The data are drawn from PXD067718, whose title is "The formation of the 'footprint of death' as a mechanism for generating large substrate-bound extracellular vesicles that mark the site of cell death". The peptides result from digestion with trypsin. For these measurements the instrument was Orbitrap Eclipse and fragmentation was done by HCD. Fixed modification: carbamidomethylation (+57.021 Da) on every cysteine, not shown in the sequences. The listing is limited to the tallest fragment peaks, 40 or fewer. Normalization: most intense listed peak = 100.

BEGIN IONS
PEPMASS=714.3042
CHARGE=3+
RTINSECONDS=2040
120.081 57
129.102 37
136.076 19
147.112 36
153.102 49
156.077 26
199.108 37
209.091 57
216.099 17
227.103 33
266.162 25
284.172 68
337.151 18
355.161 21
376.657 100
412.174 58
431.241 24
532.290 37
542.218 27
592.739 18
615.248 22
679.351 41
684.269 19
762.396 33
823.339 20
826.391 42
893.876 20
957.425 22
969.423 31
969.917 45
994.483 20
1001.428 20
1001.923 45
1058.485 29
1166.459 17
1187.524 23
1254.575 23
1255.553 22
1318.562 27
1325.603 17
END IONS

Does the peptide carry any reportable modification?
Yes. The peptide carries the following: acetylation on the N-terminus and oxidation on M12.

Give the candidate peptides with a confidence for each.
{"[Acetyl]-PSQMEHAMETMM[Oxidation]FTFHK": "90%", "[Acetyl]-PSQMEHAMETM[Oxidation]MFTFHK": "10%"}

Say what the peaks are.
147.112 -> y1+, 284.172 -> y2+, 431.241 -> y3+, 532.290 -> y4+, 679.351 -> y5+, 826.391 -> y6+, 957.425 -> y7+, 1058.485 -> y8+, 1187.524 -> y9+, 1318.562 -> y10+, 893.876 -> y14++, 1001.428 -> y16++, 227.103 -> b2+, 355.161 -> b3+, 615.248 -> b5+, 376.657 -> b6++, 823.339 -> b7+, 412.174 -> b7++, 542.218 -> b9++, 592.739 -> b10++, 129.102 -> y1-H2O+, 266.162 -> y2-H2O+, 762.396 -> y6-CH4SO+, 994.483 -> y8-CH4SO+, 1325.603 -> y11-CH4SO+, 969.423 -> y16-CH4SO++, 209.091 -> b2-H2O+, 337.151 -> b3-H2O+, 1166.459 -> b10-H2O+, 199.108 -> a2+, 216.099 -> int SQ, 120.081 -> immonium F, 969.917 -> y16-CH4SO++ M+1, 1001.923 -> y16++ M+1